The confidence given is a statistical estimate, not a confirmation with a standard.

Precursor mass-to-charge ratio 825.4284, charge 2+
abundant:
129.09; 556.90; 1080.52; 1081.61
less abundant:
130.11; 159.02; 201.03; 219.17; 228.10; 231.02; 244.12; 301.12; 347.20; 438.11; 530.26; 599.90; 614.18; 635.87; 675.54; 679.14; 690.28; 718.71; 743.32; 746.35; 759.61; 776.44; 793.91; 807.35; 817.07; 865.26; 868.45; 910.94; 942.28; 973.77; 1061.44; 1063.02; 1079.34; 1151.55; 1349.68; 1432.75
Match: DQGPTAPDPLKTQGPK
How sure: probable, 90%
Alternatives: -
Chemical formula: C71H116N20O25
Matched intensity: 36%
Backbone bonds with an ion: 6 of 15
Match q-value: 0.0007
Source protein: Microtubule-associated protein 6 (Map6, Q7TSJ2)
Fragment ions: y1-H2O (129.09), y2 (244.12), y3 or b3 (301.12), y5 (530.26), y13++ or b13++ (675.54), y8 (868.45), y10 (1080.52), y10 M+1 (1081.61), y11 (1151.55), y13 (1349.68)

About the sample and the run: The sample was obtained from Mus musculus. Recorded for this sample: strain: Swiss; material: brain synaptic membrane fraction; time: postnatal day 15; extract: co-immunoprecipitation, on-bead tryptic digest. The proteins were cleaved with trypsin. Fragmentation: HCD; instrument: Orbitrap Fusion. Low-resolution MS/MS; allow 0.5 m/z on fragment masses.